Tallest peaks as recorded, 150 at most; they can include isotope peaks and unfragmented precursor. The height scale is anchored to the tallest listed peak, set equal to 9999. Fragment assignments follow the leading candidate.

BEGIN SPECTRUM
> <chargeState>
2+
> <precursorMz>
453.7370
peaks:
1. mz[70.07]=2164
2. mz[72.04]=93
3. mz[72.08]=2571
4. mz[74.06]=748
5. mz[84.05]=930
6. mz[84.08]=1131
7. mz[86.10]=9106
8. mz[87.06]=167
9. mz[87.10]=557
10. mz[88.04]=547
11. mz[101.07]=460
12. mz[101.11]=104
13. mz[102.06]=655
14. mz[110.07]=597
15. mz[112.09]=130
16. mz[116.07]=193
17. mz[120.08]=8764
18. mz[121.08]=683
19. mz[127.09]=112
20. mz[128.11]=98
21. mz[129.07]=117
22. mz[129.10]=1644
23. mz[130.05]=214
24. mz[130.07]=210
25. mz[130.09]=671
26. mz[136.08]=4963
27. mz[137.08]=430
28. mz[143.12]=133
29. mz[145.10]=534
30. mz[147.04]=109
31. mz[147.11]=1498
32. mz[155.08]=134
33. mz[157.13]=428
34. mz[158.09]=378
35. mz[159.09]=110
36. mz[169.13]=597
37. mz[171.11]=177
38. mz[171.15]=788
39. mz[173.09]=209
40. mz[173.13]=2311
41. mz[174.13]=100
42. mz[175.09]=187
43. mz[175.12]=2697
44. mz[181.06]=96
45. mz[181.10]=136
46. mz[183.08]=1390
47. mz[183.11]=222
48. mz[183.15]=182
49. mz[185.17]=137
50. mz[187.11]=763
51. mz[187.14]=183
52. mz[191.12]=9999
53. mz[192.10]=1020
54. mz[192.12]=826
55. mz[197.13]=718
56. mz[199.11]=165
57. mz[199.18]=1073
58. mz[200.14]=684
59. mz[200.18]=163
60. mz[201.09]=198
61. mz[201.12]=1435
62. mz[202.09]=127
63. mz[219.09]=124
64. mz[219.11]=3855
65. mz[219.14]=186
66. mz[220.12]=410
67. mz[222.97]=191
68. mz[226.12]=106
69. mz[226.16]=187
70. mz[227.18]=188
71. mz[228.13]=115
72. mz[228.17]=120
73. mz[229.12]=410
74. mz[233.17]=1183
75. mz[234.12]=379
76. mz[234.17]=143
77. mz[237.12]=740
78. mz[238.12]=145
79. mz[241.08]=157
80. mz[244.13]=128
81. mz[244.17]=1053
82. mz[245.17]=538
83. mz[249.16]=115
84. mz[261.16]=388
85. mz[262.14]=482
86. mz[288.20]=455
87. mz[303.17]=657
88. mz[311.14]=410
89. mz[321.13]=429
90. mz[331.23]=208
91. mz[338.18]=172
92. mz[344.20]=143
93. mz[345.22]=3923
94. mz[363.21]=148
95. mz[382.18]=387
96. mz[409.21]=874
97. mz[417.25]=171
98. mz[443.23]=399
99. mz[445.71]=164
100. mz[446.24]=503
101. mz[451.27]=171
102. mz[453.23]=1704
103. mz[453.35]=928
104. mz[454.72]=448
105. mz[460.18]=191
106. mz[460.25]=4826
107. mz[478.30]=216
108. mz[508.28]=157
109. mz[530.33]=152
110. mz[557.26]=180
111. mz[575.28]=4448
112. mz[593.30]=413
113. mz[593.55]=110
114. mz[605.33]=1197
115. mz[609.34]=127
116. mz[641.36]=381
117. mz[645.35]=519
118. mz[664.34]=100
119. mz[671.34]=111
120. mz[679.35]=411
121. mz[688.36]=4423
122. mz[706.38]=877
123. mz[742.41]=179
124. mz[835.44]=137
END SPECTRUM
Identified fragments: a2 (191.12); imm L/I (86.10); imm F (120.08); y4 (460.25); y5 (575.28); y6 (688.36); y3 (345.22); b2 (219.11); y1 (175.12); int LD-CO (201.12); int FL-CO (233.17); a2 isotope (192.12); imm F isotope (121.08); imm L/I isotope (87.10); imm D (88.04); y2 (288.20); b2 isotope (220.12); int LD (229.12); y4-NH3 (443.23); int FL (261.16); y1-NH3 (158.09); y5-H2O (557.26); int GI (171.11); int FL-CO isotope (234.17); y7 (835.44); int GI-CO (143.12); imm R-NH3 (112.09); y6-NH3 (671.34)
Candidate: AFLDN(+0.98)GIR (0.99)
PTMs: deamidation on N5
Precursor error: -1.4 ppm
Cleavages seen: 7 of 7
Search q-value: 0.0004
Protein: Extracellular serine-rich protein (SMACR_08770, A0A8S8ZLK9)
Protein's organism: Sordaria macrospora
Observed mass: 905.459 Da

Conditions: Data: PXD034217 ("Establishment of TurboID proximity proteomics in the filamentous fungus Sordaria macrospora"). The sample was prepared from Sordaria macrospora. The sample: material: mycelium; medium: Sordaria Westergaard's medium with 50 nM biotin and 40 mg/L arginine; time: 4 days growth; treatment: biotin boost 10 µM, 30 min; extract: biotin affinity purification (Strep-Tactin). The digestion used trypsin. The instrument used was Q Exactive HF. Fragments with a clear isotope pattern were recalculated as singly charged ions.